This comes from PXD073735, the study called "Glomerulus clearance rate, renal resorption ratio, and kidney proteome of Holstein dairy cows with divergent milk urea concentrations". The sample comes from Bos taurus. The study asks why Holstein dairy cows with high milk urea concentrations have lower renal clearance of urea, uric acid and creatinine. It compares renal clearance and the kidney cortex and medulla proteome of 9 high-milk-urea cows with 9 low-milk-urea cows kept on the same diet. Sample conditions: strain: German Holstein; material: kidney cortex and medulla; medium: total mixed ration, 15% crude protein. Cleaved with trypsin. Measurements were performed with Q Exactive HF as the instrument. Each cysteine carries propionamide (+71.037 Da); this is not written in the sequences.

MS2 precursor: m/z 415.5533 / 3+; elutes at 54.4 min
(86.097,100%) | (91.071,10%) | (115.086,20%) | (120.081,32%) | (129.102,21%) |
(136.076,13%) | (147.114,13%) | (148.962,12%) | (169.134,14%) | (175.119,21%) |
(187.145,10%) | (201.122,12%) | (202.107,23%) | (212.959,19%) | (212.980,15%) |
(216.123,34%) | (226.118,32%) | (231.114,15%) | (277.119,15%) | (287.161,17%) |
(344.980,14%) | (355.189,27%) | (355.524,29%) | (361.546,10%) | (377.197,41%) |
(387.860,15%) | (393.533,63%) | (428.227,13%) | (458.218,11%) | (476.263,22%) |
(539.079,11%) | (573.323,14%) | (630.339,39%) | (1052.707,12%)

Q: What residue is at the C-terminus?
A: R, arginine.

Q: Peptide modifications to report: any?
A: No, there is none to report.

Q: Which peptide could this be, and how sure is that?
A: {"EFLPQGPVAMR": "very high"}

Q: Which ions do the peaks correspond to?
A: {"86.097": "imm(L/I)", "120.081": "imm(F)", "175.119": "y1", "226.118": "int PQ", "277.119": "b2", "287.161": "y5(2+)", "377.197": "y3", "428.227": "y8(2+)", "476.263": "y4", "573.323": "y5", "630.339": "y6"}

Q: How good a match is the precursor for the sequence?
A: Since the calculated m/z is 415.5534, the error works out to -0.2 ppm.

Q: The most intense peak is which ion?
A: mz=86.097; ion=imm(L/I); description=the immonium ion of leucine or isoleucine